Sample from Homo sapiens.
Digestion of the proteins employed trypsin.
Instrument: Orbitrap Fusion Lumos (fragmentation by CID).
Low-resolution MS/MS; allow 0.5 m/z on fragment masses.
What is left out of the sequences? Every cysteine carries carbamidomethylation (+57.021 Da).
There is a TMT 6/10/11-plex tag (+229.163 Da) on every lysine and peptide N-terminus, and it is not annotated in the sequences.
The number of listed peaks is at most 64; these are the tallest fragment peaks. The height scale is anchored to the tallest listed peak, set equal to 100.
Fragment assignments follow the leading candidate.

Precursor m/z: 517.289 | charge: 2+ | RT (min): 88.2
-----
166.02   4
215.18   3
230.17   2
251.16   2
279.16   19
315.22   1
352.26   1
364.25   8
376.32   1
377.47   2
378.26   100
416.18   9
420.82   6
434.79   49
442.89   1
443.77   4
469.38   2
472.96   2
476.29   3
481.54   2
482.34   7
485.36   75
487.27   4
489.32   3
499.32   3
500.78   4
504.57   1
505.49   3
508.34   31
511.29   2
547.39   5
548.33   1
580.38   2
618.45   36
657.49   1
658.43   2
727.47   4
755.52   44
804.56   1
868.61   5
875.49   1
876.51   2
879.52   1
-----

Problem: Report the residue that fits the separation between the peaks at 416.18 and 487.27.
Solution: A residue mass of 71.04, that of alanine (A), matches the observed gap of 71.09.

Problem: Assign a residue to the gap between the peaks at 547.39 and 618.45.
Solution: The two peaks differ by 71.06; this matches alanine (A), residue mass 71.04.

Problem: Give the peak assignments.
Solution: y1 +M(+15.99) (166.02), y2 +L (279.16), y3 +H (416.18), y4 +A (487.27), b1 +F (377.47), b3 +GL (547.39), b4 +A (618.45), b5 +H (755.52), b5++ (378.26), b6 +L (868.61), b6++ (434.79), a5 (727.47), precursor-H2O++ (508.34), b3 iso1 (548.33)

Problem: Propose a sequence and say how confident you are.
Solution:
#1 FGLAHLM(+15.99) - 99%

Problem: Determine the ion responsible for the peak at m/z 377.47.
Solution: Peak m/z 377.47 -> b1: the first residue (F), charge 1+.

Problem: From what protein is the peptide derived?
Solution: Ubiquitin-fold modifier-conjugating enzyme 1 (UFC1, Q9Y3C8), residues 132 to 138.